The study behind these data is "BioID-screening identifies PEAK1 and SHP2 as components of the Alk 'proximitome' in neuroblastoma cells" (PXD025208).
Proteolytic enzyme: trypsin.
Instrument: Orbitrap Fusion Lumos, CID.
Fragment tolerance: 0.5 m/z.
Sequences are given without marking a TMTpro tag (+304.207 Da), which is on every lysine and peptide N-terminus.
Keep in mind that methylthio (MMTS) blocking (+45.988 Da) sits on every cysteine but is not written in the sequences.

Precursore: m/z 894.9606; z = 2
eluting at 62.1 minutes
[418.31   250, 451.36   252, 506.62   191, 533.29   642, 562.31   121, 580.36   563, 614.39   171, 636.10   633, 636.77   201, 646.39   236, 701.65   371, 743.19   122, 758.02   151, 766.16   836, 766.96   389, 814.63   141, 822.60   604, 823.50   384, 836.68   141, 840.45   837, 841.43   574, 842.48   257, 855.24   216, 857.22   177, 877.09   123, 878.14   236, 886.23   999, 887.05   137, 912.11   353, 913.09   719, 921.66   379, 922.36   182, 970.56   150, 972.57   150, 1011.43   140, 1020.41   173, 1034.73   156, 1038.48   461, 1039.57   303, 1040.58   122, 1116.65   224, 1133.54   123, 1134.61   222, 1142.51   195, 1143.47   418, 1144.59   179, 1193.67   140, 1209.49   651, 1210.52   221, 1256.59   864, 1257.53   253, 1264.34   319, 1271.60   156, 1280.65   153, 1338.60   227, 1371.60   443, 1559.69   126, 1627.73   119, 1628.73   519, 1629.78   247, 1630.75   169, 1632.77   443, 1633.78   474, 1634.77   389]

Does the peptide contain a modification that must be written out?
None to report.

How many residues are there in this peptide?
A total of 10 residues.

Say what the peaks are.
451.36: y1 +K | 580.36: y2 +E | 972.57: y5 +CQD | 1143.47: y7 +GN | 1256.59: y8 +L | 1371.60: y9 +D | 418.31: b1 +I | 533.29: b2 +D | 646.39: b3 +L | 1209.49: b8 | 1338.60: b9 +E | 562.31: y2-H2O | 886.23: parent-H2O 2+ | 1144.59: y7 isotope | 1210.52: b8 isotope | 1257.53: y8 isotope

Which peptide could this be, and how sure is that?
IDLGNCQDEK
Estimated confidence: firm
Not ruled out: none

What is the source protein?
LIM and calponin homology domains-containing protein 1 (LIMCH1, Q9UPQ0), residues 858 to 867.

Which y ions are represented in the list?
y1, y2, y5, y7, y8 and y9.